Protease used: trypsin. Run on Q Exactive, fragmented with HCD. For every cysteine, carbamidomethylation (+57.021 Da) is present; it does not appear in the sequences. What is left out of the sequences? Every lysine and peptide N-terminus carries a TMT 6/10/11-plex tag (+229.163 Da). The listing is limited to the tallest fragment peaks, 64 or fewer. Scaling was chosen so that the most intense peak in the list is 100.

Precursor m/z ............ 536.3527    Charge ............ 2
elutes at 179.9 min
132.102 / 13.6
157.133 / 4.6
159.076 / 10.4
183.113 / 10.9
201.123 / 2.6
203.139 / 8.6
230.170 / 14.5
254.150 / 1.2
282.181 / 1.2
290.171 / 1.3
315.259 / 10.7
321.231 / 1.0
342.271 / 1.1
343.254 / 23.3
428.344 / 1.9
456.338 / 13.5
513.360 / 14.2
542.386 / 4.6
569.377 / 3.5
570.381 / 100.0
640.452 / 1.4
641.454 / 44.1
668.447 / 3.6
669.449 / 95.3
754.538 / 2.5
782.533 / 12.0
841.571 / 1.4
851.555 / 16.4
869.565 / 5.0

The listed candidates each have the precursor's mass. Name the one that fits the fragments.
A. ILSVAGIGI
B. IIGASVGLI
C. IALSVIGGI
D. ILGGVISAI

The peptide is ILGGVISAI (D). Match counts for b and y ions: 3 for A, 4 for B, 2 for C and 10 for D.

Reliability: 99%
Assignments: y1 (132.102), internal SA (159.076), internal IS-H2O (183.113), internal IS (201.123), y2 (203.139), tag ion (230.170), y3 (290.171), a1 (315.259), b1 (343.254), a2 (428.344), b2 (456.338), b3 (513.360), a4 (542.386), b4 (570.381), a5 (641.454), b5 (669.449), a6 (754.538), b6 (782.533), a7 (841.571), b7-H2O (851.555), b7 (869.565)